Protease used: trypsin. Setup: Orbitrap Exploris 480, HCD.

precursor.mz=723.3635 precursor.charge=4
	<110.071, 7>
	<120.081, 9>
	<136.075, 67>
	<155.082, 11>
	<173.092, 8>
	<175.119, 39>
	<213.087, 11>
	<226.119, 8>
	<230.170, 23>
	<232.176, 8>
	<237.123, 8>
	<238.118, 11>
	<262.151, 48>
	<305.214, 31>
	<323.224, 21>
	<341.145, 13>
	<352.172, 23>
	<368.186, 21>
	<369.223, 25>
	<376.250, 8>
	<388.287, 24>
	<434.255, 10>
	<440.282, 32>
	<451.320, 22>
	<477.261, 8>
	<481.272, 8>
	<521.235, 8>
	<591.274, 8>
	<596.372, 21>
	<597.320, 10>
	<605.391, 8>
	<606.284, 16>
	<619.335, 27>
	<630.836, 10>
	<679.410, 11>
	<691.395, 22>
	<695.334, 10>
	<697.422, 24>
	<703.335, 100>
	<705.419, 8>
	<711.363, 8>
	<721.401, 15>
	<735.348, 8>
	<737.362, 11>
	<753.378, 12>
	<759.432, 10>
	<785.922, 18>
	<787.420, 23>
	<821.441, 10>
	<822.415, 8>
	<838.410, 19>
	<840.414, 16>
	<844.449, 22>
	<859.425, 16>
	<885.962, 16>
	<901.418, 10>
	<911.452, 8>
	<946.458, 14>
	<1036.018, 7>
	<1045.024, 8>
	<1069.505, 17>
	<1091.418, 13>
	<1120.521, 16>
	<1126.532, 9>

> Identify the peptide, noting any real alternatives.
[TMTpro]-K[TMTpro]YTYNYEAESSSGVPGTADSR
Confidence: high

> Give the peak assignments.
imm(Y) 136.075, y1+ 175.119, y2+ 262.151, intact tag 305.214, y7++ 352.172, y6+ 606.284, y7+ 703.335, b6++ 721.401, b7++ 785.922, b8++ 821.441, y9+ 859.425, b9++ 885.962, y10+ 946.458, b13-H2O++ 1036.018, b13++ 1045.024, y12+ 1120.521